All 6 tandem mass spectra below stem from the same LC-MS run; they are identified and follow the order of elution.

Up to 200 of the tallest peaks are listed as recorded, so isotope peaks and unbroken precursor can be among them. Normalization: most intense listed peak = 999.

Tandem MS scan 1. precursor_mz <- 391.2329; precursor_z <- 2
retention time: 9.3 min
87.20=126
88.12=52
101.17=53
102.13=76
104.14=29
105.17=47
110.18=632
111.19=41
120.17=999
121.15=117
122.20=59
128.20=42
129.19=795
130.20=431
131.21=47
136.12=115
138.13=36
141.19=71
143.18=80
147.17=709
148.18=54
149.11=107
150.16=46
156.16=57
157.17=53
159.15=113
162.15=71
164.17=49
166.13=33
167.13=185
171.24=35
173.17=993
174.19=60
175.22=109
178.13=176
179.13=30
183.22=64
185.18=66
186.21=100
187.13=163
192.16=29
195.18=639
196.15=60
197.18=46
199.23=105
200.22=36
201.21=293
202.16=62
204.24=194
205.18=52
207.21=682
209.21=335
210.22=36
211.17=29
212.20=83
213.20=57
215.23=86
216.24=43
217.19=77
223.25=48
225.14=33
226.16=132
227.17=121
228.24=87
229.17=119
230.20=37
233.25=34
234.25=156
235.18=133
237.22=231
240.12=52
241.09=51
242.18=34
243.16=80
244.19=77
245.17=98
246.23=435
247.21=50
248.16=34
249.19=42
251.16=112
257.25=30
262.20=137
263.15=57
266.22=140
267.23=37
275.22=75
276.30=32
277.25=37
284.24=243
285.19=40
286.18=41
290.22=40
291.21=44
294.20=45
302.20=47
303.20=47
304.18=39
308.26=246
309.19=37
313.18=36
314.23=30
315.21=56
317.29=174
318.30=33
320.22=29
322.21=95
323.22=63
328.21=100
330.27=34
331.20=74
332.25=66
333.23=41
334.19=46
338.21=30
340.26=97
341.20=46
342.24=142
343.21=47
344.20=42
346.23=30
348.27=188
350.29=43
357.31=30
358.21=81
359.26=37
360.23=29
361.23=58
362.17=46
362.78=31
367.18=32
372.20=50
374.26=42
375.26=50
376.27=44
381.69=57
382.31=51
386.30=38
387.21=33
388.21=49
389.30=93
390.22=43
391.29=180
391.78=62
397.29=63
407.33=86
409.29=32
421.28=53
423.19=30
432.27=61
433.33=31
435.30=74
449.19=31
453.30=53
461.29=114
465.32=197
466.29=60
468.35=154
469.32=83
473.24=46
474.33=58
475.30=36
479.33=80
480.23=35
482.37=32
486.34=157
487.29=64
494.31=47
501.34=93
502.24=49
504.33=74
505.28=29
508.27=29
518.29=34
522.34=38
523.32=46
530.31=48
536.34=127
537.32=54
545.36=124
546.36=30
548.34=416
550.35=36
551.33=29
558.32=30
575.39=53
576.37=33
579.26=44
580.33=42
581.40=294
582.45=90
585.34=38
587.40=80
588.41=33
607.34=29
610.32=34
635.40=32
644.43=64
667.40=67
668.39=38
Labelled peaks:
y1: 147.17
y2: 204.24
y3: 317.29
y4: 432.27
y5: 545.36
y6: 644.43
b2: 237.22
b3: 350.29
b4: 465.32
b6: 635.40
y1-H2O: 129.19
y2-H2O: 186.21
y2-NH3: 187.13
a2: 209.21
a3: 322.21
b4+i: 466.29
y5+i: 546.36
Interpretation: HVLDLGK
Probability: 0.95
Mass error: +2.4 ppm | Backbone bonds with an ion: 6 of 6 | Protein match: Chorismate dehydratase (mqnA, A9A207) | Order not shown by the fragments: none

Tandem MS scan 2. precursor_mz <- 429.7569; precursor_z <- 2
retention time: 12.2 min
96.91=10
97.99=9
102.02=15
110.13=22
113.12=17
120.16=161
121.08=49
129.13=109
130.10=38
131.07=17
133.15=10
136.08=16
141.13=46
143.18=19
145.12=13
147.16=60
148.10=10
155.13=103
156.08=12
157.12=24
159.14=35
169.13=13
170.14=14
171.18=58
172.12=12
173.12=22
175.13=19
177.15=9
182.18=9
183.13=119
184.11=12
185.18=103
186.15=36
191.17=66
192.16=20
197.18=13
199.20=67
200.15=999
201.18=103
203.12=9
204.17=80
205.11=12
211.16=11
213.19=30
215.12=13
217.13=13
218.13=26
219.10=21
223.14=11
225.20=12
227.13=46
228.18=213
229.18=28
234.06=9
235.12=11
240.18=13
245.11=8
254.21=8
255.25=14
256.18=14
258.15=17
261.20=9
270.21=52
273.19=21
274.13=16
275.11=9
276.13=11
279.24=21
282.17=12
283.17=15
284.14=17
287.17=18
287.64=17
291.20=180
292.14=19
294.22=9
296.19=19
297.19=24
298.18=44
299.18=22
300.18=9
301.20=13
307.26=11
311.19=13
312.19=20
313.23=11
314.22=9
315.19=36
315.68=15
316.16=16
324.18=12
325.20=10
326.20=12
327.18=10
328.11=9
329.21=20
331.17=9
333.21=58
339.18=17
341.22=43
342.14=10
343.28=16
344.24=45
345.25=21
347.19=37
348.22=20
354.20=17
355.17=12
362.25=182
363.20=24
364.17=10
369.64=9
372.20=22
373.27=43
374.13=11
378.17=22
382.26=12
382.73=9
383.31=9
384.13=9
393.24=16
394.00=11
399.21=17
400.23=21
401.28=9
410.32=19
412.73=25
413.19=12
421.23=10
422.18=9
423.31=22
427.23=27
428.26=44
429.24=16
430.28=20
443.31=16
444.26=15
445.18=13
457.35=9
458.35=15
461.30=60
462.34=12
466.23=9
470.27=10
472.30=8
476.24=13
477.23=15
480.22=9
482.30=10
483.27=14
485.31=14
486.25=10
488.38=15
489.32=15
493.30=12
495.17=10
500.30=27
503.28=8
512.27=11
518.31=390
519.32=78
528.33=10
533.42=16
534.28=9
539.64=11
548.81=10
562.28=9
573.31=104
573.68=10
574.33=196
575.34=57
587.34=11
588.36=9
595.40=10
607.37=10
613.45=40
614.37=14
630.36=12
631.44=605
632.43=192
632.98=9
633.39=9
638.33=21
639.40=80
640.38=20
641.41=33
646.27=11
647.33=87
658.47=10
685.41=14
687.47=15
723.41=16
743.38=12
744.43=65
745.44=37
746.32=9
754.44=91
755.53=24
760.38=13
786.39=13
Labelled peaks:
y1: 147.16
y2: 204.17
y3: 291.20
y4: 362.25
y5: 461.30
y6: 518.31
y7: 631.44
y8: 744.43
b2: 228.18
b3: 341.22
y1-H2O: 129.13
y3-H2O: 273.19
y4-H2O: 344.24
y6-H2O: 500.30
y7-H2O: 613.45
a2: 200.15
y4+i: 363.20
y5+i: 462.34
y6+i: 519.32
y7-H2O+i: 614.37
y7+i: 632.43
y8+i: 745.44
Interpretation: NIIGVASGK
Probability: 0.99
Mass error: +2.5 ppm | Backbone bonds with an ion: 8 of 8 | Protein match: Iron-sulfur cluster carrier protein (Nmar_1234, A9A1F1) | Order not shown by the fragments: none

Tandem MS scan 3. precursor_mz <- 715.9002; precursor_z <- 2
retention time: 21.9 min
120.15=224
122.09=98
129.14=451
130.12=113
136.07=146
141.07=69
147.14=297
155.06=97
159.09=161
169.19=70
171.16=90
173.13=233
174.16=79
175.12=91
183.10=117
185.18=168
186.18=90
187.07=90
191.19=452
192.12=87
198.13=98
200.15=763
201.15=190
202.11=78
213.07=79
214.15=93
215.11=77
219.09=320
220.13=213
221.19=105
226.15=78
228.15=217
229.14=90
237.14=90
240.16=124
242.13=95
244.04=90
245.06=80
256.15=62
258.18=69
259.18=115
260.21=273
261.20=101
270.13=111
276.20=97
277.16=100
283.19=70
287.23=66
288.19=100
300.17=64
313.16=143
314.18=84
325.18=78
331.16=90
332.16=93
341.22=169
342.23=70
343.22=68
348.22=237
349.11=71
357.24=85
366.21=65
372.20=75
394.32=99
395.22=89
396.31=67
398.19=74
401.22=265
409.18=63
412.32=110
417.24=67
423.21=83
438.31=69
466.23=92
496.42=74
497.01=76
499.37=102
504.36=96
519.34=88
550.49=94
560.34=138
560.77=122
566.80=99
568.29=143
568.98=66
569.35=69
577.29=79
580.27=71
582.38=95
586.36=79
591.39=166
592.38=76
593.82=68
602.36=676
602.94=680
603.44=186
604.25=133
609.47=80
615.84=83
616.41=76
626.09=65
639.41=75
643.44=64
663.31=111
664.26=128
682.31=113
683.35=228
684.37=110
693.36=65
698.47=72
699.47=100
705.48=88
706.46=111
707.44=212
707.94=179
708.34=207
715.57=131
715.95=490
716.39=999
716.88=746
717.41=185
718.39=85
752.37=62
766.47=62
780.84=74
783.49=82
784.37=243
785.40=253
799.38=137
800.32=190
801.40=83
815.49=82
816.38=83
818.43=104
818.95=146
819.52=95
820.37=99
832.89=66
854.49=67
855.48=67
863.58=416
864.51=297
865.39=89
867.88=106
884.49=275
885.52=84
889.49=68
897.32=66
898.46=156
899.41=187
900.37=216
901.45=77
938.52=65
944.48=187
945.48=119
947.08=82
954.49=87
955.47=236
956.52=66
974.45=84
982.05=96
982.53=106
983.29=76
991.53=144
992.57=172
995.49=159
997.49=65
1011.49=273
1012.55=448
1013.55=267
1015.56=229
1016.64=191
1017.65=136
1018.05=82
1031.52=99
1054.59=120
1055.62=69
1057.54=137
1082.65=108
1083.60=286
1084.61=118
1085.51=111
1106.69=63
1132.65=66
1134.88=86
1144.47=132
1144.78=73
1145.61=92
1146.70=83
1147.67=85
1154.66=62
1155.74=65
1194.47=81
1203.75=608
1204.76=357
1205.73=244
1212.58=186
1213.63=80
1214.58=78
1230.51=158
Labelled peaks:
y1: 147.14
y2: 260.21
y7: 863.58
y8: 991.53
y9: 1106.69
y10: 1203.75
y10(2+): 602.36
b2: 228.15
b3: 325.18
b5: 568.29
y1-H2O: 129.14
b4-NH3: 423.21
a2: 200.15
imm. Y: 136.07
y7+i: 864.51
y10+i: 1204.76
Interpretation: NLPDKPTYLEIK
Probability: 0.90
Mass error: +2.9 ppm | Backbone bonds with an ion: 6 of 11 | Protein match: Argininosuccinate synthase (argG, A9A1K3) | Order not shown by the fragments: N1-L2, P6-E10

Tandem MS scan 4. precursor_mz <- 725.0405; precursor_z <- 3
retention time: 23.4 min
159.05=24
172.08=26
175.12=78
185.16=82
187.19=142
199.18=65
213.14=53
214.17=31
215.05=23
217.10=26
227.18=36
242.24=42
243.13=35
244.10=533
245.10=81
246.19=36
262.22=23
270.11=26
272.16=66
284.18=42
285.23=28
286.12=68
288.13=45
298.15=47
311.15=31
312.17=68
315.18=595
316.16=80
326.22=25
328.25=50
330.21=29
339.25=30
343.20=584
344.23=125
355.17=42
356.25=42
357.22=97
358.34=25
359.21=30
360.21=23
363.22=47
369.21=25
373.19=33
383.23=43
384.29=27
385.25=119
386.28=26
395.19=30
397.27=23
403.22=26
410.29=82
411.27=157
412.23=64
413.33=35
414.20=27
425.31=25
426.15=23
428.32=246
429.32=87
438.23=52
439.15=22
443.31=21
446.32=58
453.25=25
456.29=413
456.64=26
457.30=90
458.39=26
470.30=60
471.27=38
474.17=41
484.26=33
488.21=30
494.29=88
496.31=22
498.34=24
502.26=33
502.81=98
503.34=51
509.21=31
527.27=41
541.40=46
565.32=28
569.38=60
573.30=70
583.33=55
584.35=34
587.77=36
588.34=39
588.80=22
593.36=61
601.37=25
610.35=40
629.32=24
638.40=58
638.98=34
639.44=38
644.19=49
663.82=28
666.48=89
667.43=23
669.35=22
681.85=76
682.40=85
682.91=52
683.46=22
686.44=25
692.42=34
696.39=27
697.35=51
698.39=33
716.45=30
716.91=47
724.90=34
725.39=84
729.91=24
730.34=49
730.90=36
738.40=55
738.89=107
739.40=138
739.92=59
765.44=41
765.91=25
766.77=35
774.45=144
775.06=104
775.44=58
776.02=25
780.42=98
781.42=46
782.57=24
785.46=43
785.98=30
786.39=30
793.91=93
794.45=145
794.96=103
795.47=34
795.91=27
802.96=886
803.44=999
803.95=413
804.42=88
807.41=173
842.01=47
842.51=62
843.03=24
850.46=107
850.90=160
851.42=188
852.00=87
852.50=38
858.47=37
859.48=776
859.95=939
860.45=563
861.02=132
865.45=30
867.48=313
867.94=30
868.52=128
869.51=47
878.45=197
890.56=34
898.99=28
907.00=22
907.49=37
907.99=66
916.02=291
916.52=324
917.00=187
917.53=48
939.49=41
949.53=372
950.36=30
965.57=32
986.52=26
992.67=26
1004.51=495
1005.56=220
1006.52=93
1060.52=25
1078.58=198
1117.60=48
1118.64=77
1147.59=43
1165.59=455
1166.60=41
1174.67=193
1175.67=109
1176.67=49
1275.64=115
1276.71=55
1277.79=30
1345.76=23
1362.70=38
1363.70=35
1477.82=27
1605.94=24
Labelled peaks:
y1: 175.12
y3: 359.21
y4: 446.32
y6: 666.48
y7: 780.42
y8: 867.48
y9: 1004.51
y9(2+): 502.81
y10: 1117.60
y11: 1174.67
y12: 1275.64
y13: 1362.70
y14(2+): 738.89
y16(2+): 802.96
y17(2+): 859.48
y18(2+): 916.02
b3: 244.10
b4: 343.20
b5: 456.29
b6: 569.38
y9-H2O: 986.52
y16-H2O(2+): 793.91
b5-H2O: 438.23
a4: 315.18
y4-H2O or a5: 428.32
y8-NH3 or y17-H2O(2+): 850.46
y6+i: 667.43
y7+i: 781.42
y9+i: 1005.56
y11+i: 1175.67
y12+i: 1276.71
y13+i: 1363.70
Interpretation: AGDVIIGANSTGIHSNGYSLAR
Probability: 0.99
Mass error: +3.4 ppm | Backbone bonds with an ion: 16 of 21 | Protein match: Phosphoribosylformylglycinamidine cyclo-ligase (purM, A9A265) | Order not shown by the fragments: A1-D3, G7-A8, G17-Y18, L20-A21

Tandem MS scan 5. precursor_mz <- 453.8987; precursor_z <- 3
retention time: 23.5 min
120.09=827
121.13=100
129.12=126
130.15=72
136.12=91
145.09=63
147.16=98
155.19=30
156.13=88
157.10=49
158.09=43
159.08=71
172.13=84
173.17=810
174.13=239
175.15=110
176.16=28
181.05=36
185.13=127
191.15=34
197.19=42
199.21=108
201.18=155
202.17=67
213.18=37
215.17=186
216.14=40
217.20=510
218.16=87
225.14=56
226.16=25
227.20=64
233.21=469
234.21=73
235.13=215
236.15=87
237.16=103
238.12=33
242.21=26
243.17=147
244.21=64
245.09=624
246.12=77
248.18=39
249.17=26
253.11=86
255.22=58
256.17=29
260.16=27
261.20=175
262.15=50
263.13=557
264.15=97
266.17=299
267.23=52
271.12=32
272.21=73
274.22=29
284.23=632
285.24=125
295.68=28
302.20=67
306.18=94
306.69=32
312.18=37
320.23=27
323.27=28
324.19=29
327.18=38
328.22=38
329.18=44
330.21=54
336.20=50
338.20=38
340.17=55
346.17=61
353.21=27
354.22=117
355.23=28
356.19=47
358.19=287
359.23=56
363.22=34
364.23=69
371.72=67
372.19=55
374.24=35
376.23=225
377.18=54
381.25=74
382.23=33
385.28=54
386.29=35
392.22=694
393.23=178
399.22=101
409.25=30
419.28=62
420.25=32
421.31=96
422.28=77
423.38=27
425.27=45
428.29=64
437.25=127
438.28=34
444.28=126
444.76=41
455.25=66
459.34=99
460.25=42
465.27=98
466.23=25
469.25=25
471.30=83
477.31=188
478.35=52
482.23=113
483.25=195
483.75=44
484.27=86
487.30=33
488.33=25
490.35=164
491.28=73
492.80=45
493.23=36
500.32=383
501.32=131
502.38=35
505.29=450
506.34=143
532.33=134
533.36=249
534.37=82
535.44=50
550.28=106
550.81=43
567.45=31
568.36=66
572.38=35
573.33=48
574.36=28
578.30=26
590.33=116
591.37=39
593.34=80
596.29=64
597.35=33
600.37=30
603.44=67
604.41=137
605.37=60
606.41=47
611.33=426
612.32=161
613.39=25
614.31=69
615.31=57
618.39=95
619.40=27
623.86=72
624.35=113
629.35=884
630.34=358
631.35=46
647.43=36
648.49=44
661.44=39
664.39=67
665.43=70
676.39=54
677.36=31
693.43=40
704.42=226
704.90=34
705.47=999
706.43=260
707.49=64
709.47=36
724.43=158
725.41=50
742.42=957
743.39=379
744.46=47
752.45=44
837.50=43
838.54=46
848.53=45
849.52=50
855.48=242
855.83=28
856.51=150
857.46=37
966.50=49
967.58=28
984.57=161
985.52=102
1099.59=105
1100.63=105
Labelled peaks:
y1: 147.16
y2: 284.23
y3: 399.22
y4: 500.32
y5: 629.35
y6: 742.42
y7: 855.48
y8: 984.57
y9: 1099.59
y9(2+): 550.28
b2: 261.20
b3: 376.23
b4: 505.29
b5: 618.39
y1-H2O: 129.12
y2-H2O: 266.17
y4-NH3: 483.25
b2-H2O: 243.17
b3-H2O: 358.19
a2: 233.21
a4: 477.31
imm. F: 120.09
b3-H2O+i: 359.23
b3+i: 377.18
y4+i: 501.32
b4+i: 506.34
b5+i: 619.40
y5+i: 630.34
y6+i: 743.39
y8+i: 985.52
Interpretation: IFDEIIETDHK
Probability: 0.99
Mass error: +1.8 ppm | Backbone bonds with an ion: 9 of 10 | Protein match: 3-hydroxypropionate--CoA ligase [ADP-forming] (Nmar_1309, A9A2G6) | Order not shown by the fragments: I1-F2

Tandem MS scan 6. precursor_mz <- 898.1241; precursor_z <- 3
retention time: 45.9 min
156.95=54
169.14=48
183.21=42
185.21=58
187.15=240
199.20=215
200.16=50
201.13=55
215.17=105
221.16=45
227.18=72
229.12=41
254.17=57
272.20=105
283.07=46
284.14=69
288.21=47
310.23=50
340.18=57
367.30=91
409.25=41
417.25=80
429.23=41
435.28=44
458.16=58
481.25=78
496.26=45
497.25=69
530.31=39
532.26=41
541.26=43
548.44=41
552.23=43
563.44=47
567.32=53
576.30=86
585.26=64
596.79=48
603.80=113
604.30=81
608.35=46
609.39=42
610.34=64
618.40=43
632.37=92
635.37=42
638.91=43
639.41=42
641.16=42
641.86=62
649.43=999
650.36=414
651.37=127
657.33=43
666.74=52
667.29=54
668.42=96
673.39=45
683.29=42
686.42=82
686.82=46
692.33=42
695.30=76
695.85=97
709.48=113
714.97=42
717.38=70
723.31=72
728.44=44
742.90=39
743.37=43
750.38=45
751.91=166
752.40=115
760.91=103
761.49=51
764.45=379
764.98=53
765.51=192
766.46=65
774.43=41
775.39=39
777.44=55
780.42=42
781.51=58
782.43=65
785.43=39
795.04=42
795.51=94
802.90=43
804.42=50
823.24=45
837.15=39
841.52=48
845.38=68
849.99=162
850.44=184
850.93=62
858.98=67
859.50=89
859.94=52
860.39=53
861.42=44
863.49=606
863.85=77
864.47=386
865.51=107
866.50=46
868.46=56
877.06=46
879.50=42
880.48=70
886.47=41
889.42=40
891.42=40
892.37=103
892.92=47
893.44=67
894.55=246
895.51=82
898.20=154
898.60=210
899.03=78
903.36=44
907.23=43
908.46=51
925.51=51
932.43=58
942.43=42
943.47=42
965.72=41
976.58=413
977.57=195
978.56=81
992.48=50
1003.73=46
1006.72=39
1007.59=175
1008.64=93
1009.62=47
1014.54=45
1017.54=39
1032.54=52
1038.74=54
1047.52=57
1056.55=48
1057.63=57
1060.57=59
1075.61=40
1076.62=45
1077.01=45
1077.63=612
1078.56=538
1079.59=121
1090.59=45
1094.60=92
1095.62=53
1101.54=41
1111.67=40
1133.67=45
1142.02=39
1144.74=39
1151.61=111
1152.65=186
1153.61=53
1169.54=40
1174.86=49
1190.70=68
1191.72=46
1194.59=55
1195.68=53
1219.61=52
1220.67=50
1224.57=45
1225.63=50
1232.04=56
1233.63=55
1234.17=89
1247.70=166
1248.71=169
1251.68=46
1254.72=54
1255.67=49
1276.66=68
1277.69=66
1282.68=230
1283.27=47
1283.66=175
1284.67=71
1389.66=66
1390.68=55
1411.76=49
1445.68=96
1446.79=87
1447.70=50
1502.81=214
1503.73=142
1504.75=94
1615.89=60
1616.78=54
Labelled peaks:
y2: 310.23
y3: 367.30
y4: 481.25
y6: 649.43
y7: 764.45
y8: 863.49
y9: 976.58
y10: 1077.63
y11: 1190.70
y12: 1247.70
b2: 227.18
b5: 530.31
b7: 795.51
b8: 894.55
b9: 1007.59
b10: 1094.60
b11: 1151.61
b11(2+): 576.30
b12: 1282.68
b13: 1445.68
b14: 1502.81
b14(2+): 751.91
b15: 1615.89
y6-NH3: 632.37
b7-H2O: 777.44
b10-H2O: 1076.62
b11-H2O: 1133.67
b16-H2O(2+): 849.99
a2: 199.20
p-H2O(3+): 892.37
y6+i: 650.36
b8+i: 895.51
y9+i: 977.57
b9+i: 1008.64
b10+i: 1095.62
y11+i: 1191.72
b13+i: 1446.79
b14+i: 1503.73
b15+i: 1616.78
Interpretation: LIGMDQHVLSGMYGITIVDPANGYK
Probability: 0.99
Mass error: +3.9 ppm | Backbone bonds with an ion: 18 of 24 | Protein match: Copper-containing nitrite reductase (Nmar_1259, A9A1H6) | Order not shown by the fragments: G3-D5, Q6-H7, P20-A21, Y24-K25

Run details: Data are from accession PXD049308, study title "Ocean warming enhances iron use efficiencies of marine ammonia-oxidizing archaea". The sample material stems from Nitrosopumilus maritimus SCM1. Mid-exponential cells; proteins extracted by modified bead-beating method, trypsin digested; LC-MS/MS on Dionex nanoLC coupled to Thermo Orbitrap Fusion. Experimental condition: strain: SCM1; material: whole cells; medium: trace metal clean medium with 1 mM ammonia. Cleavage enzyme: trypsin. Instrument of acquisition: Orbitrap Fusion. Low-resolution MS/MS; allow 0.5 m/z on fragment masses.